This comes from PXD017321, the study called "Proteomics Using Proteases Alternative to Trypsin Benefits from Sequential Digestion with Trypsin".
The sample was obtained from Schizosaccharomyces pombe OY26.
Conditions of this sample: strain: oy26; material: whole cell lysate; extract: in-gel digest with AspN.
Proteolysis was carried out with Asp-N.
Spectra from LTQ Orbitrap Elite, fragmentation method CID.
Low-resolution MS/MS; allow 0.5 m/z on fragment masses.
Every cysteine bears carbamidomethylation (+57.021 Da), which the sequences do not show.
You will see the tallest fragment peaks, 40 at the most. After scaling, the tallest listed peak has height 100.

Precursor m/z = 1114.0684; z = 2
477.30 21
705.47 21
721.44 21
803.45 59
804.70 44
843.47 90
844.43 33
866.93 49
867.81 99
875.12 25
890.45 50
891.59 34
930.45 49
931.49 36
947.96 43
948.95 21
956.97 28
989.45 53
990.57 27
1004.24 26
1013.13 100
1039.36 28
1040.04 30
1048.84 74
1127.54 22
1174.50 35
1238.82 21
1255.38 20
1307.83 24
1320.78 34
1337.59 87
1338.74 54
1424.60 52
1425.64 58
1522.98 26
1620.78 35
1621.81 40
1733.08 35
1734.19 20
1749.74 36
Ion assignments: 1013.13 -> b19 2+, 1337.59 -> y13 or b12, 803.45 -> y8, 1425.64 -> b13 iso1, 989.45 -> b9, 1424.60 -> b13, 890.45 -> y9, 866.93 -> y17 2+, 1621.81 -> b15 iso1, 1733.08 -> y17, 1174.50 -> b11, 1620.78 -> b15, 891.59 -> y9 iso1, 990.57 -> b9 iso1, 1522.98 -> y15, 875.12 -> b17 2+, 1734.19 -> y17 iso1
Suggested sequence: DESYPIGKVGQYSPVGAYLAI 99%
Elemental formula: C103H155N23O32
Theoretical neutral mass: 2226.1208 Da
Error: +0.6 ppm
Matched intensity: 47%
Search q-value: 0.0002
Species: Schizosaccharomyces pombe